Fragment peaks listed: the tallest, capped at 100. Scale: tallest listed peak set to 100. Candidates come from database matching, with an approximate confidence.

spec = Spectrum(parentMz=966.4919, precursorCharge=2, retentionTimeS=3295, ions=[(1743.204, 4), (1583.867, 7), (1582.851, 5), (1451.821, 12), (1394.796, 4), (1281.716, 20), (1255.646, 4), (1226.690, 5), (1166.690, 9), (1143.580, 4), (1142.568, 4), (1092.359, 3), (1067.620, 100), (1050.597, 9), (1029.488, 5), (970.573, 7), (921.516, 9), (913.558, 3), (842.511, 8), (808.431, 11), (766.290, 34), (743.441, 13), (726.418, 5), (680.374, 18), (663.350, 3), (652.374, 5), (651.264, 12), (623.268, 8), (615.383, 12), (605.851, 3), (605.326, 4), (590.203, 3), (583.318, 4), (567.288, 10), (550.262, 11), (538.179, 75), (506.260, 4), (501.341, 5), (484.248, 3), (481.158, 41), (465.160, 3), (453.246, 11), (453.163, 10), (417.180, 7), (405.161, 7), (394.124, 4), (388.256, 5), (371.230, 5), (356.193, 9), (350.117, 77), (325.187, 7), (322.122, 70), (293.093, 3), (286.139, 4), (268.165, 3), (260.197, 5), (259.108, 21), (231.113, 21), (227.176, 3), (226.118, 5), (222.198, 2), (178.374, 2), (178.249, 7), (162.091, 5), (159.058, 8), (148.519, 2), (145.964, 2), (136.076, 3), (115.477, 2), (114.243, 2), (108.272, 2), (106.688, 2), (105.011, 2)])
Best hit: [Delta:H(2)C(2)]-C[Carbamidomethyl]YMGIDVPGAVQNIQLK, probability 90%
PTMs: an acetaldehyde adduct on the N-terminus and carbamidomethylation on C1 | Precursor mass error: +2.5 ppm | Cleavages seen: 13 of 16 | Order not shown by the fragments: C1-Y2, G9-A10, L16-K17
Annotated peaks: 260.197 -> y2+, 388.256 -> y3+, 501.341 -> y4+, 615.383 -> y5+, 743.441 -> y6+, 842.511 -> y7+, 970.573 -> y9+, 1067.620 -> y10+, 1166.690 -> y11+, 1281.716 -> y12+, 1394.796 -> y13+, 1451.821 -> y14+, 726.418 -> y14++, 1582.851 -> y15+, 350.117 -> b2+, 481.158 -> b3+, 538.179 -> b4+, 651.264 -> b5+, 766.290 -> b6+, 371.230 -> y3-NH3+, 1050.597 -> y10-NH3+, 159.058 -> a1+, 322.122 -> a2+, 453.163 -> a3+, 623.268 -> a5+, 226.118 -> int(PGA), 286.139 -> int(GID), 325.187 -> int(VPGA), 356.193 -> int(QNI), 417.180 -> int(MGID), 453.246 -> int(PGAVQ), 484.248 -> int(QNIQ), 567.288 -> int(PGAVQN), 136.076 -> Y immonium, 1583.867 -> y15+ 13C

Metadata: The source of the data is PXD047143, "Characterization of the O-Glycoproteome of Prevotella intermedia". The biological material was derived from Prevotella intermedia ATCC 25611 = DSM 20706. Experimental condition: strain: ATCC 25611. Digestion protease: trypsin. Recorded on Orbitrap Fusion Lumos.